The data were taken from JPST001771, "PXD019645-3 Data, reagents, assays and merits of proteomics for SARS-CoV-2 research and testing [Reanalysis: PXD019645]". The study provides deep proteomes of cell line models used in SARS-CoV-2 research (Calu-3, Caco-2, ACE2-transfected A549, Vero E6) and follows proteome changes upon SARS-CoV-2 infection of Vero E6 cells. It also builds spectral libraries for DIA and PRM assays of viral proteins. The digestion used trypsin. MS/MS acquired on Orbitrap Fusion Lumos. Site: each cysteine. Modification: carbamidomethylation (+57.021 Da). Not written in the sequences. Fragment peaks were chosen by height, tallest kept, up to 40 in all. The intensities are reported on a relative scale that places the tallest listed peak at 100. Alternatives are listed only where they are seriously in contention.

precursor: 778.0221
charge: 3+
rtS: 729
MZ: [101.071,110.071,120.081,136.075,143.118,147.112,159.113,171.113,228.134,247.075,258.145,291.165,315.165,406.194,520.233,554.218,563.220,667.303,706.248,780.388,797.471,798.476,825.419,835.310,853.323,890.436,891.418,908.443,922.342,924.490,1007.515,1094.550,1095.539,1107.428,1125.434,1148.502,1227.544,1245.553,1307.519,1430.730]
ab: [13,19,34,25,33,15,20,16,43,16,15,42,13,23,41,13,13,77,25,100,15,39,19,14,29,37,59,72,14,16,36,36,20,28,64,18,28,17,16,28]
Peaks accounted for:
ion	m/z
y1 +K	147.112
y3 +GS	291.165
y4 +D	406.194
y5 +N	520.233
y6 +F	667.303
y7 +L	780.388
y8 +Q	908.443
y9 +V	1007.515
y10 +S	1094.550
b5	706.248
b6 +F	853.323
b9 +SQG	1125.434
b9(2+)	563.220
y8-H2O	890.436
y8-NH3	891.418
b6-H2O	835.310
b7-H2O	922.342
b9-H2O	1107.428
b9-H2O(2+)	554.218
b11-H2O	1307.519
GL-CO internal	143.118
GL internal	171.113
VQ internal	228.134
GLS internal	258.145
SVQ internal	315.165
immonium Q	101.071
immonium H	110.071
immonium F	120.081
immonium Y	136.075
Leading candidate: EM(+15.99)EHYFSQGLSVQLFNDGSK
Probability correct: 0.99
Modified residues: oxidation on M2 | Calculated monoisotopic mass: 2331.0478 Da | Precursor error: -1.4 ppm | Intensity explained: 80%